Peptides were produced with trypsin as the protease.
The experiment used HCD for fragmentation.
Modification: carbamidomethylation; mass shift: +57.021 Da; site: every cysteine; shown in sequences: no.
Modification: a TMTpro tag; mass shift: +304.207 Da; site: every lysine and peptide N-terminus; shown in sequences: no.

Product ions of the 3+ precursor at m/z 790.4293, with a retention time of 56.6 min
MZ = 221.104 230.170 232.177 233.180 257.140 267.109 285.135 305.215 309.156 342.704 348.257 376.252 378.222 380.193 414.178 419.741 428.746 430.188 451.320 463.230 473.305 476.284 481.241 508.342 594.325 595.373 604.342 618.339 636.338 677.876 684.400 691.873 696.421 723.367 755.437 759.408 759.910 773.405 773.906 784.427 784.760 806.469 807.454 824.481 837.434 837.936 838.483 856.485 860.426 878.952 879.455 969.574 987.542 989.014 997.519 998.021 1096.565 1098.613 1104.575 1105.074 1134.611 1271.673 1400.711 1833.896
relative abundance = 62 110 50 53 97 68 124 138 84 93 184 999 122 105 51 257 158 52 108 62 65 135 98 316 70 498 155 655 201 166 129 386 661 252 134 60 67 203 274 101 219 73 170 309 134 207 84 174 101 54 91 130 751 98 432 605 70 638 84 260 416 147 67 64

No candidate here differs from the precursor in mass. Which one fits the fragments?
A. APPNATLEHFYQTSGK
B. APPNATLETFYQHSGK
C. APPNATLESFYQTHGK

A. The matched b and y ions number 22 for A, 14 for B and 13 for C.

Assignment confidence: very strong
Peak identities:
257.140 → int HF-CO
267.109 → int EH
285.135 → int HF
305.215 → whole tag
309.156 → int PPN
348.257 → a1+
376.252 → b1+
380.193 → int LEH
414.178 → int EHF
451.320 → y1+
473.305 → b2+
481.241 → int TLEH
508.342 → y2+
594.325 → int PPNATL
595.373 → y3+
618.339 → b9++
636.338 → y8++
684.400 → b4+
691.873 → b10++
696.421 → y4+
755.437 → b5+
773.405 → b11++
773.906 → b11++ iso1
784.427 → p-H2O+++
784.760 → p-NH3+++
806.469 → y5-H2O+
807.454 → y5-NH3+
824.481 → y5+
837.434 → b12++
837.936 → b12++ iso1
856.485 → b6+
878.952 → b13-H2O++
879.455 → b13-H2O++ iso1
969.574 → b7+
987.542 → y6+
989.014 → y15-NH3++
997.519 → y15++
998.021 → y15++ iso1
1098.613 → b8+
1134.611 → y7+
1271.673 → y8+
1400.711 → y9+